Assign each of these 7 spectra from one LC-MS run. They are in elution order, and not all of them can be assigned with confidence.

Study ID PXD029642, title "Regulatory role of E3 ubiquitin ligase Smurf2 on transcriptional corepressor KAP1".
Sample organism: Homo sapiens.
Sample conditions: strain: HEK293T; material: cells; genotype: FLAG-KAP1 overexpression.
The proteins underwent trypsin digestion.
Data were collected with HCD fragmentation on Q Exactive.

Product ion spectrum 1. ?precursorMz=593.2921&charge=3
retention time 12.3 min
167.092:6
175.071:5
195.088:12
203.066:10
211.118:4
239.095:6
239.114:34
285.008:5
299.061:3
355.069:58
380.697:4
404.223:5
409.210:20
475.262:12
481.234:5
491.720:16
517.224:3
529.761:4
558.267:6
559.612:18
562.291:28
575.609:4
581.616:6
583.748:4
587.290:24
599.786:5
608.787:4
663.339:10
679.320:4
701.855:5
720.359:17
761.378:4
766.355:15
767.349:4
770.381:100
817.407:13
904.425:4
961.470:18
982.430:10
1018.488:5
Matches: {"THHRVESGGPGTSAASAR": "99%"}
Mods: none | Cleavages seen: 11 of 17 | Measured neutral mass: 1776.854 Da
Identified fragments:
211.118  a2
239.114  b2
380.697  b6^2
404.223  y4
409.210  y9^2
475.262  y5
481.234  b9^2
529.761  b10^2
558.267  b11^2
559.612  y17^3
562.291  y6
587.290  parent-18^3
599.786  b12-18^2
608.787  b12^2
663.339  y7
679.320  b14-17^2
701.855  y15^2
720.359  y8
761.378  y16-18^2
770.381  y16^2
817.407  y9
904.425  b8
961.470  b9
1018.488  y12

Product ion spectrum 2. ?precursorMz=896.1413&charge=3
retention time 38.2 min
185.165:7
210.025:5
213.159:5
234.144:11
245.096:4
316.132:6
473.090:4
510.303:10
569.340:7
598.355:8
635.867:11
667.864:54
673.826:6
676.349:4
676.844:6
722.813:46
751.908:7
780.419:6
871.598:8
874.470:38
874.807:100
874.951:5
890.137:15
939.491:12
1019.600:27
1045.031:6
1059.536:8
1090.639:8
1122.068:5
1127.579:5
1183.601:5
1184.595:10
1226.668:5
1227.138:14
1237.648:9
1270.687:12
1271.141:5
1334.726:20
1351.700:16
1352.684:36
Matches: {"IVAERPGTN[+0.9840]STGPAPM[+15.9949]APPRAPGPLSK": "80%", "IVAERPGTN[+0.9840]STGPAP[+15.9949]MAPPRAPGPLSK": "10%"}
Measured neutral mass: 2685.402 Da
Identified fragments, taking the likeliest candidate:
185.165  a2
213.159  b2
234.144  y2
245.096  internal PM[+15.9949]
316.132  internal APM[+15.9949]
510.303  y10^2
569.340  b5
598.355  y6
635.867  y13-64^2
667.864  y13^2
676.844  b14^2
751.908  y15^2
780.419  y16^2
874.470  y18^2
874.807  parent-64^3
890.137  parent-18^3
939.491  b9
1019.600  y10
1045.031  b21^2
1059.536  y22^2
1090.639  y11
1122.068  b23^2
1127.579  b11
1184.595  b12
1227.138  b25^2
1334.726  y13
1352.684  b14

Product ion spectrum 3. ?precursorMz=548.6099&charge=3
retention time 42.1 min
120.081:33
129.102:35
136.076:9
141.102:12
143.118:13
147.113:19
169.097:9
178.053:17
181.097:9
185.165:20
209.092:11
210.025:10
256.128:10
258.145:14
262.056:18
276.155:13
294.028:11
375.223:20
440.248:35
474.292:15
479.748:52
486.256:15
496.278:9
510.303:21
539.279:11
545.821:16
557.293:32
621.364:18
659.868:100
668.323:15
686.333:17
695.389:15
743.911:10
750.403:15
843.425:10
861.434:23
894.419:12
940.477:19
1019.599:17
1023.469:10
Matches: {"KVEEAEPE[-18.0106]EFVVEK": "90%"}
Mods: dehydration on E8 | Cleavages seen: 10 of 13 | Measured neutral mass: 1642.808 Da
Identified fragments:
120.081  imm. F
129.102  y1-18
147.113  y1
181.097  internal PE[-18.0106]-28
209.092  internal PE[-18.0106]
258.145  y2-18
276.155  y2
375.223  y3
474.292  y4
479.748  y8^2
486.256  b4
539.279  b5-18
557.293  b5
621.364  y5
668.323  b6-18
686.333  b6
750.403  y6
843.425  y7-18
861.434  y7
894.419  b8
940.477  y8-18
1023.469  b9

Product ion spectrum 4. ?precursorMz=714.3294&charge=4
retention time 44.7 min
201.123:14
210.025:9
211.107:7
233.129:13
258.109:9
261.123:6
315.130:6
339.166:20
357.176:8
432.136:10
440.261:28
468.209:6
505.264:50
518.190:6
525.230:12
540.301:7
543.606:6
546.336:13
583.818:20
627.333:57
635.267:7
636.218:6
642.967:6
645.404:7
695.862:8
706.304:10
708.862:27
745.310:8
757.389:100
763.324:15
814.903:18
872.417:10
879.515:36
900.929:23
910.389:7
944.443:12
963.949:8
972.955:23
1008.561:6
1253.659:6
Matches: {"EVQEGYGFGSGDDPYSSAEPHVSGVKR": "99%"}
Mods: none | Cleavages seen: 17 of 26 | Measured neutral mass: 2853.288 Da
Identified fragments:
201.123  a2
211.107  b2-18
233.129  internal PY-28
258.109  internal QE
261.123  internal PY
315.130  internal QEG
339.166  b3-18
357.176  b3
440.261  y8^2
468.209  b4-18
505.264  y14^3
525.230  b5-18
540.301  y10^2
543.606  y15^3
546.336  y5
583.818  y11^2
627.333  y12^2
635.267  internal PYSSAE
645.404  y6
706.304  b6
708.862  y13^2
745.310  b7-18
757.389  y14^2
763.324  b7
814.903  y15^2
872.417  y16^2
879.515  y8
900.929  y17^2
910.389  b8
944.443  y18^2
963.949  y19-18^2
972.955  y19^2
1008.561  y9
1253.659  y12

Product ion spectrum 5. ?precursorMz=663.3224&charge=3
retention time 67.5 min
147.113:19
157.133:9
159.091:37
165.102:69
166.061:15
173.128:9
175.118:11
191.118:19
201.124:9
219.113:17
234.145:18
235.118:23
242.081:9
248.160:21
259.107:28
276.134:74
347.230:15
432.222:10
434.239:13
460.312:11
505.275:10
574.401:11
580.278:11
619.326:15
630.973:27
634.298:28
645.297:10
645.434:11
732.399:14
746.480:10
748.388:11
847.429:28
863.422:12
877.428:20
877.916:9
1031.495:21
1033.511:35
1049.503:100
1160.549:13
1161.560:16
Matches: {"PHGEMKFQWDLNAWTK": "99%"}
Mods: none | Cleavages seen: 11 of 15 | Measured neutral mass: 1986.945 Da
Identified fragments:
147.113  y1
159.091  imm. W
235.118  b2
248.160  y2
434.239  y3
505.275  y4
619.326  y5
630.973  y15^3
732.399  y6
847.429  y7
877.428  y14^2
1033.511  y8
1161.560  y9

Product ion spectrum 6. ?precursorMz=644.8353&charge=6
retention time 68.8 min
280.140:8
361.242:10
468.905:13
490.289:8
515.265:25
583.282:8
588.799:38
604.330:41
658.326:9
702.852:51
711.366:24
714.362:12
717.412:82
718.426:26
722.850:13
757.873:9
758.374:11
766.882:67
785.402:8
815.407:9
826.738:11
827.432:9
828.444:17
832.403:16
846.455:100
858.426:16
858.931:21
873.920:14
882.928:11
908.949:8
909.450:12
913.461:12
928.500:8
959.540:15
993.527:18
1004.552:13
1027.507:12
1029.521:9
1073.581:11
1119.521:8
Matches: {"AAHEKQHNIFLDQMTIDEDKLIAQNLELNETIK selected as M+1": "99%"}
Mods: none | Cleavages seen: 16 of 32 | Measured neutral mass: 3862.968 Da (M+1 peak)
Identified fragments:
280.140  b3
361.242  y3
468.905  b12^3
490.289  y4
515.265  b9^2
588.799  b10^2
604.330  y5
702.852  b12^2
717.412  y6
757.873  b13-18^2
758.374  b13-17^2
766.882  b13^2
826.738  b21^3
828.444  y7-18
832.403  b14^2
846.455  y7
873.920  b15-18^2
882.928  b15^2
959.540  y8
993.527  y17^2
1029.521  b9
1073.581  y9

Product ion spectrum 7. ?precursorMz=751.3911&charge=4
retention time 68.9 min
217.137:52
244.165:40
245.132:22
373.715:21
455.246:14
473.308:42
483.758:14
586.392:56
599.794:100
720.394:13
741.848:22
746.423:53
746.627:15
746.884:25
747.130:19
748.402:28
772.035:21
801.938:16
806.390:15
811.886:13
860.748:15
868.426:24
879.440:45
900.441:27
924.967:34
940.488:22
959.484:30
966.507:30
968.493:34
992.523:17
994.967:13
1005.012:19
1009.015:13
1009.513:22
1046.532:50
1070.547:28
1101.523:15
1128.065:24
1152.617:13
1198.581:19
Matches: {"TLYRDVMLENYSHLISVGYC[+57.0215]ITKPK selected as M+2": "99%"}
Mods: carbamidomethylation on C20 | Cleavages seen: 15 of 24 | Measured neutral mass: 3001.535 Da (M+2 peak)
Identified fragments:
217.137  internal ML-28
244.165  y2
245.132  internal ML
373.715  y6^2
455.246  y7^2
473.308  y4
483.758  y8^2
586.392  y5
746.423  y6
746.627  parent-17^4
746.884  parent-17^4 iso1
747.130  parent-17^4 iso2
748.402  b6
801.938  y14^2
811.886  b13^2
868.426  b14^2
879.440  b7
924.967  b15^2
940.488  y16^2
959.484  b16-18^2
966.507  y8
968.493  b16^2
992.523  b8
1005.012  y17^2
1009.015  b17-18^2
1009.513  b17-17^2
1046.532  b18^2
1128.065  b19^2
1152.617  y10